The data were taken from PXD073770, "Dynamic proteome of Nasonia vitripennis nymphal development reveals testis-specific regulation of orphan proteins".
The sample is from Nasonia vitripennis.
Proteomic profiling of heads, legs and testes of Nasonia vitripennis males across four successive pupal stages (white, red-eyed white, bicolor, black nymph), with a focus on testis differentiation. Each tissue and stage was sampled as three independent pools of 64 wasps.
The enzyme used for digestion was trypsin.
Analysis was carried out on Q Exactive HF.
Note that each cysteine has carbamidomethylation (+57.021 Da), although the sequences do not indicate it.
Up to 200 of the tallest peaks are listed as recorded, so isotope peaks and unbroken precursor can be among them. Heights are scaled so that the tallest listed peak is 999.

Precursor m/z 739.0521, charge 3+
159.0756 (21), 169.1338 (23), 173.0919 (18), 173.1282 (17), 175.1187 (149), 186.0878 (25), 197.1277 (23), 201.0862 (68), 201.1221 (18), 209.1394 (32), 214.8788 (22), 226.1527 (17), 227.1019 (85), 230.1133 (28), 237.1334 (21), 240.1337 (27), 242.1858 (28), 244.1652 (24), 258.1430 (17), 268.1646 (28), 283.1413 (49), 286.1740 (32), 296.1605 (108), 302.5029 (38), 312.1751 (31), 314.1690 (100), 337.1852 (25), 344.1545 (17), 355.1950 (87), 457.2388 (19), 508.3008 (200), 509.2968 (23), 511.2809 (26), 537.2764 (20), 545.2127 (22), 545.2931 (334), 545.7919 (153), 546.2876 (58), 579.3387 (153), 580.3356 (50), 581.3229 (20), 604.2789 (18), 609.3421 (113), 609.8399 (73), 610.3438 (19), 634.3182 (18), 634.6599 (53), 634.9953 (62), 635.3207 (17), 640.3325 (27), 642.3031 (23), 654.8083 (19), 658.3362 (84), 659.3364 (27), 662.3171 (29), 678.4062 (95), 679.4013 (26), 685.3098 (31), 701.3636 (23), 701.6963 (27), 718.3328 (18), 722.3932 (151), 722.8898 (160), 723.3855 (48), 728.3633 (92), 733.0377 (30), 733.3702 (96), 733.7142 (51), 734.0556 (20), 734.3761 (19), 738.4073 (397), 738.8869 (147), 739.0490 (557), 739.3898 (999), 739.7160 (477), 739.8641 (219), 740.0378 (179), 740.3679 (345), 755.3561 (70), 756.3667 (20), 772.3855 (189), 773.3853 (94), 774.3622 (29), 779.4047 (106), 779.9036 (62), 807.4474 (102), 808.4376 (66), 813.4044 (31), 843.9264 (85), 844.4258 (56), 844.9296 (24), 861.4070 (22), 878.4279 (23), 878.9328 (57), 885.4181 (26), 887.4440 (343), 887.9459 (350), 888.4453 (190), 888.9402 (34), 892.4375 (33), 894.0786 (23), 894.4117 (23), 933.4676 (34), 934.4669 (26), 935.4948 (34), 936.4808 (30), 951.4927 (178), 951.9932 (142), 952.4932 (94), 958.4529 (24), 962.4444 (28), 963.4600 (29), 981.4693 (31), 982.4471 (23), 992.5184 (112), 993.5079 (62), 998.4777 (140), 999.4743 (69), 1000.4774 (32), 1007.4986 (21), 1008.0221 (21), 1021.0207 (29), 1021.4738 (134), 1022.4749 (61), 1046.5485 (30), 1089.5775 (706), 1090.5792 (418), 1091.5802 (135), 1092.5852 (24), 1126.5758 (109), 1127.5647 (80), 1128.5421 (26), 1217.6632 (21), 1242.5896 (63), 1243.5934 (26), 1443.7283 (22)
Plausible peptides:
1. (ac)-ASLKSENPEKPGQEVAPVHR (prob. 99%)
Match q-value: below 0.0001; Measured neutral mass: 2214.134 Da
Fragment matches: 169.13 internal-PV-28 | 173.09 a2 | 173.13 internal-SL-28 | 175.12 y1 | 186.09 internal-GQ | 197.13 internal-PV | 201.09 b2 | 201.12 internal-SL | 209.14 internal-VH-28 | 226.15 internal-KP | 227.10 internal-PE | 237.13 internal-VH | 240.13 internal-EK-18 | 242.19 internal-LK | 258.14 internal-EK | 268.16 internal-VAP | 283.14 internal-PGQ | 286.17 a3 | 296.16 b3-18 | 312.18 y2 | 314.17 b3 | 337.19 internal-PEK-18 | 355.20 internal-PEK | 508.30 y4 | 511.28 b5-18 | 545.29 y10^2 | 545.79 y10^2 M+1 | 579.34 y5 | 609.34 y11^2 | 609.84 y11^2 M+1 | 610.34 y11^2 M+2 | 634.66 y17^3 | 635.00 y17^3 M+1 | 640.33 b6-18 | 658.34 b6 | 659.34 b6 M+1 | 678.41 y6 | 722.39 y13^2 | 722.89 y13^2 M+1 | 723.39 y13^2 M+2 | 733.04 parent-18^3 | 733.37 parent-17^3 | 739.05 parent^3 | 739.39 parent^3 M+1 | 755.36 b7-17 | 772.39 b7 | 773.39 b7 M+1 | 779.40 y14^2 | 779.90 y14^2 M+1 | 807.45 y7 | 843.93 y15^2 | 844.43 y15^2 M+1 | 844.93 y15^2 M+2 | 878.43 y16-18^2 | 878.93 y16-17^2 | 887.44 y16^2 | 887.95 y16^2 M+1 | 888.45 y16^2 M+2 | 888.94 y16^2 M+3 | 935.49 y8 | 951.49 y17^2 | 951.99 y17^2 M+1 | 952.49 y17^2 M+2 | 981.47 b9-17 | 992.52 y9 | 998.48 b9 | 999.47 b9 M+1 | 1000.48 b9 M+2 | 1008.02 y18^2 | 1021.02 b19^2 | 1089.58 y10 | 1090.58 y10 M+1 | 1091.58 y10 M+2 | 1092.59 y10 M+3 | 1126.58 b10 | 1217.66 y11